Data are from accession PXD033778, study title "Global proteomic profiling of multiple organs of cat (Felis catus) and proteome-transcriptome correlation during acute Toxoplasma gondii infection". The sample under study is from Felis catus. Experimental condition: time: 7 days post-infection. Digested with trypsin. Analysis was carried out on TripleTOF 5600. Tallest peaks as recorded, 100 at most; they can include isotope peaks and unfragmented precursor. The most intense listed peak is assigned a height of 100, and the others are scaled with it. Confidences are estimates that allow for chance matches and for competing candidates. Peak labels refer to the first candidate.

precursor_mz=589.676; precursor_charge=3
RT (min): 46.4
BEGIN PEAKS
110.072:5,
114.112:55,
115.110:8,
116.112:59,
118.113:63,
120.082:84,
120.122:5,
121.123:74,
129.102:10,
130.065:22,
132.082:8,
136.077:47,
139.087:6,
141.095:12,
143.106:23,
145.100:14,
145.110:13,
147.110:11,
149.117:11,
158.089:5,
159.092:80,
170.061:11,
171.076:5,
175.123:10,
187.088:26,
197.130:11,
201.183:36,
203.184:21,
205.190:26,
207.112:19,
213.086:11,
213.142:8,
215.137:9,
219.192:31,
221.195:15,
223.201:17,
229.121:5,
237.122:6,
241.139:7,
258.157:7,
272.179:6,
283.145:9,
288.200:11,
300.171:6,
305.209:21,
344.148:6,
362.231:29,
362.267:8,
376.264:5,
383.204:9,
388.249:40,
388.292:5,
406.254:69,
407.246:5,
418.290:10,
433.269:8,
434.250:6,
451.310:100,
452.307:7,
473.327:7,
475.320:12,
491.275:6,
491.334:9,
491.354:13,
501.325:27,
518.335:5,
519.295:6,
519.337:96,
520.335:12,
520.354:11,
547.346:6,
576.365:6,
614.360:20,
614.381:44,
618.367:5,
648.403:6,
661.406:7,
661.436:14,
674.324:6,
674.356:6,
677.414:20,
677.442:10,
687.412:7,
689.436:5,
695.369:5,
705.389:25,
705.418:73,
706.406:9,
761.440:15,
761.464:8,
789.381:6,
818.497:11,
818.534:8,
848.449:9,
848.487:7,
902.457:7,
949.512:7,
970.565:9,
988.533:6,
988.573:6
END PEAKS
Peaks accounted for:
m/z 451.310: y1
m/z 614.381: y2
m/z 761.440: y3
m/z 848.487: y4
m/z 949.512: y5
m/z 406.254: b1
m/z 519.337: b2
m/z 705.418: b3
m/z 818.497: b4
m/z 501.325: b2-H2O
m/z 687.412: b3-H2O
m/z 988.573: b6-H2O
m/z 491.354: a2
m/z 677.414: a3
m/z 136.077: imm. Y
m/z 159.092: imm. W
m/z 305.209: whole tag
m/z 114.112: reporter ion
m/z 115.110: reporter ion
m/z 116.112: reporter ion
m/z 118.113: reporter ion
m/z 120.122: reporter ion
m/z 121.123: reporter ion
m/z 520.335: b2 iso1
Call: (+304.21)-TIWITSFYK(+304.21)
ID confidence: very high, 99%
Modified residues: an iTRAQ 8-plex tag on the N-terminus and an iTRAQ 8-plex tag on K9
Molecular formula: C72[13C]14H131N17[15N]2O20
Explained intensity: 50%
Bond coverage: 8 of 8
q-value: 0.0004
Protein match: Glycosyl hydrolase family 13 catalytic domain-containing protein (SLC3A1, A0ABI7XXP2)
Organism: Felis catus